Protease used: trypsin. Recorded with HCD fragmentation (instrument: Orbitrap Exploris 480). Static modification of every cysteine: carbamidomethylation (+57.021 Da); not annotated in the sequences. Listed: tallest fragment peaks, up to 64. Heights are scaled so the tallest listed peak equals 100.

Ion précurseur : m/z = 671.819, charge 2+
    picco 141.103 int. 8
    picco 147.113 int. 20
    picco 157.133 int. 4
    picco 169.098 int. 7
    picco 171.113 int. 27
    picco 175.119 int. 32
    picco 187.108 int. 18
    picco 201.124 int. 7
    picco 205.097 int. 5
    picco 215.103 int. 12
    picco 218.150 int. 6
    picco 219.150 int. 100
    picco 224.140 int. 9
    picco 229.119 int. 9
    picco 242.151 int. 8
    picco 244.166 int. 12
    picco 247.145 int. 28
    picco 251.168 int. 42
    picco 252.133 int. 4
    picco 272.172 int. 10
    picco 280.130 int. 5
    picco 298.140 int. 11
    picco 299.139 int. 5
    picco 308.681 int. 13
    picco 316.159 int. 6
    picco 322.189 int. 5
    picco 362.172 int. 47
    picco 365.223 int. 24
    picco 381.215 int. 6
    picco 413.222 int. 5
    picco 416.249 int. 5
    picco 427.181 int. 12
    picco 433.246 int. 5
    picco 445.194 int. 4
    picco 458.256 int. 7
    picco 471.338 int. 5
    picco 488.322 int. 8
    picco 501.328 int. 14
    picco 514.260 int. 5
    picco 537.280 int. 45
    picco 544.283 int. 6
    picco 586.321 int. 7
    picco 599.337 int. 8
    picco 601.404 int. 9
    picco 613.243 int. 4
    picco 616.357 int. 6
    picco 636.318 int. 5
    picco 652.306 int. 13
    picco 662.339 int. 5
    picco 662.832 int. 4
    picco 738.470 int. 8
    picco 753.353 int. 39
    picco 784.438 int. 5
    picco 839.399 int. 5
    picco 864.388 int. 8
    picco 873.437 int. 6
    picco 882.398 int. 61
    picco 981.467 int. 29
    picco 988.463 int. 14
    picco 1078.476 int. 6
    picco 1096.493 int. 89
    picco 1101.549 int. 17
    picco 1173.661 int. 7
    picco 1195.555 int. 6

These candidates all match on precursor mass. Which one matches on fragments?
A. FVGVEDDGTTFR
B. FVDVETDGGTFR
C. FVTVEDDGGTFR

Option B: FVDVETDGGTFR. Totals of matched b and y ions: 5 for A, 11 for B and 7 for C.

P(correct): 0.99
Assigned peaks: 175.119 [y(1)], 322.189 [y(2)], 537.280 [y(5)], 652.306 [y(6)], 753.353 [y(7)], 882.398 [y(8)], 981.467 [y(9)], 1096.493 [y(10)], 1195.555 [y(11)], 247.145 [b(2)], 362.172 [b(3)], 864.388 [y(8)-H2O], 1078.476 [y(10)-H2O], 219.150 [a(2)], 187.108 [int(VD-CO)], 201.124 [int(VE-CO)], 215.103 [int(VD)], 229.119 [int(VE)], 445.194 [int(DVET)]